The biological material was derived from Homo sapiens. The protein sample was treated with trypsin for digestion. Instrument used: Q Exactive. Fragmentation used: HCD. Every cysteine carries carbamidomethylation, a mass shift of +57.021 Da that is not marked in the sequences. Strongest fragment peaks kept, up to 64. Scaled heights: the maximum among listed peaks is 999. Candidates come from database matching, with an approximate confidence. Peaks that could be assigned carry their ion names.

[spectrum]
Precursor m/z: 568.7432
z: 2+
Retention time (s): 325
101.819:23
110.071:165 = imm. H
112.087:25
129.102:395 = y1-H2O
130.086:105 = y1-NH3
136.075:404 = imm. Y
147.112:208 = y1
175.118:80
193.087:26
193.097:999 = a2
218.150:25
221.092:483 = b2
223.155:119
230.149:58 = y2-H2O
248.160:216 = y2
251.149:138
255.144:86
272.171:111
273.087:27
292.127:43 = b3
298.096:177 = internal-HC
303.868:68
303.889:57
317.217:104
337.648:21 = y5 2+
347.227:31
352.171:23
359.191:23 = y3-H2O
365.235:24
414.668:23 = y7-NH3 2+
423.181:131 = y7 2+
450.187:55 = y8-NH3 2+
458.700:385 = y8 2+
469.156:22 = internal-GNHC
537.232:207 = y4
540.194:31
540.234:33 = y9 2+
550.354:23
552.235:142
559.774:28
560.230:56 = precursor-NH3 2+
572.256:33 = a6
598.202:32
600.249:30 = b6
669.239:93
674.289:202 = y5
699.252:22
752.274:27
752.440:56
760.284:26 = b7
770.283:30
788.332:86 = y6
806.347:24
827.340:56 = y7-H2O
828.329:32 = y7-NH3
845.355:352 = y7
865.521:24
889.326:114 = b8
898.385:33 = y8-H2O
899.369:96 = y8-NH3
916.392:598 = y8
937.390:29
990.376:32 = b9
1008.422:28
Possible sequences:
* GYAGNHCETK [0.99]
Elemental formula: C46H69N15O17S
Intensity explained: 79%
Protein: Lactadherin (MFGE8, Q08431)
Organism: Homo sapiens
Precursor neutral mass: 1135.472 Da
Order not shown by the fragments: none